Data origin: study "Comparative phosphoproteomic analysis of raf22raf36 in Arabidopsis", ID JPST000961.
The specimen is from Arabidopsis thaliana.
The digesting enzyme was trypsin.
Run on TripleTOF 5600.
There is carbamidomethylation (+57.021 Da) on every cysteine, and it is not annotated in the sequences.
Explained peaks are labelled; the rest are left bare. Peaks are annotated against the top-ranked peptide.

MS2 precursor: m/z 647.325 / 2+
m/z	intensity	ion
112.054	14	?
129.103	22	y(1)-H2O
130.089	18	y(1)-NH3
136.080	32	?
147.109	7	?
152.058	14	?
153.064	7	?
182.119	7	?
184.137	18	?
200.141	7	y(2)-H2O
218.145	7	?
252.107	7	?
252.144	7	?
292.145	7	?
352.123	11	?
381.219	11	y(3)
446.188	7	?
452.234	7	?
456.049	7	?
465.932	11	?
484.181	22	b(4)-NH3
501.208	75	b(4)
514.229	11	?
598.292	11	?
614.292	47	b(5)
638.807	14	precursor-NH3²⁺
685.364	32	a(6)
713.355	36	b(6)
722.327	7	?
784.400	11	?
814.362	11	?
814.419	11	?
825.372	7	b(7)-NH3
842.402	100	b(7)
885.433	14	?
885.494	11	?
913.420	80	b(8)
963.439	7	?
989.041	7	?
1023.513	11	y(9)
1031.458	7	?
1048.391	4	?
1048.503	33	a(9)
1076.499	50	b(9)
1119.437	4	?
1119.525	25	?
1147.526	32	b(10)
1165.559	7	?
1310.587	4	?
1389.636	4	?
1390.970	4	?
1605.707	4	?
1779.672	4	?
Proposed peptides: {"NRDDLVEAYAK": "99%"}
PTMs: none
Formula: C55H88N16O20
Matched intensity: 64%
Neutral mass: 1292.635 Da
Stretches of unproven order: N1-R2